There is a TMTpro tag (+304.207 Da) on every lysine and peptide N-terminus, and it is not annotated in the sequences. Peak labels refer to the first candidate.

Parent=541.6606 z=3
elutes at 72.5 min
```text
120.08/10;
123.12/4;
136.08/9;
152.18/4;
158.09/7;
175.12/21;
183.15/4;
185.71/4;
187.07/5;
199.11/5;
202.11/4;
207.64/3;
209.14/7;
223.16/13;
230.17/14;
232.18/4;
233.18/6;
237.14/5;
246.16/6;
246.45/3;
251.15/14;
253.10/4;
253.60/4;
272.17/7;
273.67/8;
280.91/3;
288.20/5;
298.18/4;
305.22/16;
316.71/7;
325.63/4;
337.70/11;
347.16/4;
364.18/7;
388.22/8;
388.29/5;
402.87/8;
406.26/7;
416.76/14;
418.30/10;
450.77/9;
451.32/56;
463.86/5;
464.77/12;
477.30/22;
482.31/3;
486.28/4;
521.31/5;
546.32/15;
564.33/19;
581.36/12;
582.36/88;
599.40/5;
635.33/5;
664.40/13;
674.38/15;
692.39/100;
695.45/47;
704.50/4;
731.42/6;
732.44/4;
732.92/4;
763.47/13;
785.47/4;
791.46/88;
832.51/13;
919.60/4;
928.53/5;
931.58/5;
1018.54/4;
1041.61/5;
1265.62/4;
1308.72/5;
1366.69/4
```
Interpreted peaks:
451.32: y1 +K
582.36: y2 +M
695.45: y3 +L
832.51: y4 +H
416.76: y4²⁺
931.58: y5 +V
406.26: b1 +T
477.30: b2 +A
564.33: b3 +S
692.39: b4 +Q
791.46: b5 +V
928.53: b6 +H
464.77: b6²⁺
1041.61: b7 +L
521.31: b7²⁺
546.32: b3-H2O
674.38: b4-H2O
664.40: a4
763.47: a5
209.14: internal VH-CO
223.16: internal HL-CO
237.14: internal VH
251.15: internal HL
305.22: whole tag
Ranked matches:
1) TASQVHLMK | 99%
Calculated mass: 1621.9471 Da
Mass error: +7.9 ppm
Intensity explained: 66%
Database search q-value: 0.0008
Source protein: DmX-like protein 1 (Dmxl1, Q6PNC0)
Residues: 165-173
Taxon: Mus musculus
Neutral mass: 1621.960 Da
Order taken from the database: none

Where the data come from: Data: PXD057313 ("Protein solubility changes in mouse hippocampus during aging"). Sample source (organism): Mus musculus. The sample: run type: fraction series; material: hippocampus; fraction: 9. Proteolysis was carried out with trypsin. Peptides were fragmented with HCD and the spectra were recorded on Orbitrap Exploris 480.